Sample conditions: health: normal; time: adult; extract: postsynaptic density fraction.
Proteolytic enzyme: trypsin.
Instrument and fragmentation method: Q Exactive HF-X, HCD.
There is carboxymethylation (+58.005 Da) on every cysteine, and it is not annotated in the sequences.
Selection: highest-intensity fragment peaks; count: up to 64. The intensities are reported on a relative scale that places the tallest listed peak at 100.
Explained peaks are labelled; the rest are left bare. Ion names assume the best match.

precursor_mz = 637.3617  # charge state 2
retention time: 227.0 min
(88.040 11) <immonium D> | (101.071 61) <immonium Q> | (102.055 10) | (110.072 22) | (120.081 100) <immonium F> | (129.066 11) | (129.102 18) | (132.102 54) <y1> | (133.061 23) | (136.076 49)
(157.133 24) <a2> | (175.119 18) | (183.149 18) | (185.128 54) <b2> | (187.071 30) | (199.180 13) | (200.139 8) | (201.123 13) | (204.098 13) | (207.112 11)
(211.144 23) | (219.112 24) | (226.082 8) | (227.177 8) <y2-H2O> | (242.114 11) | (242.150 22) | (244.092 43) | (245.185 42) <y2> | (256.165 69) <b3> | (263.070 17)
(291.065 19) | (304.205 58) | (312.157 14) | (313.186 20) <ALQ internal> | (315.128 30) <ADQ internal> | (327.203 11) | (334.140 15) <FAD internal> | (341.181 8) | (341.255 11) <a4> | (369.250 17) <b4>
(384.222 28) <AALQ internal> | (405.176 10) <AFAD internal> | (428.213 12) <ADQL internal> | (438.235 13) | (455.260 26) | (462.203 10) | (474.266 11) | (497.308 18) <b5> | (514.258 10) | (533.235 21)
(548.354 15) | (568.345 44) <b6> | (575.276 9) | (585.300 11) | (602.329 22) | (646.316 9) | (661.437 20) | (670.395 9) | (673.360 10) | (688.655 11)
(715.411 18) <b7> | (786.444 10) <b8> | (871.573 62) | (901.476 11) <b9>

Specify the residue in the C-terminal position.
L/I = leucine or isoleucine.

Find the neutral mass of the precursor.
(m/z − 1.00728) × 2 = 1272.709 Da.

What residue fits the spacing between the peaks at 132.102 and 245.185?
The gap is 113.083, which matches leucine or isoleucine (L/I), residue mass 113.084.

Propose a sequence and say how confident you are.
IAALQAFADQLI
P(correct): 99%

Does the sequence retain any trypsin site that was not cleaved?
No, none.

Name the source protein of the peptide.
Spectrin alpha chain, non-erythrocytic 1 (Sptan1, P16546, Mus musculus), residues 1501 to 1512 (shared; other genes: 1).

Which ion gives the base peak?
The ion immonium F accounts for m/z 120.081: the immonium ion of phenylalanine.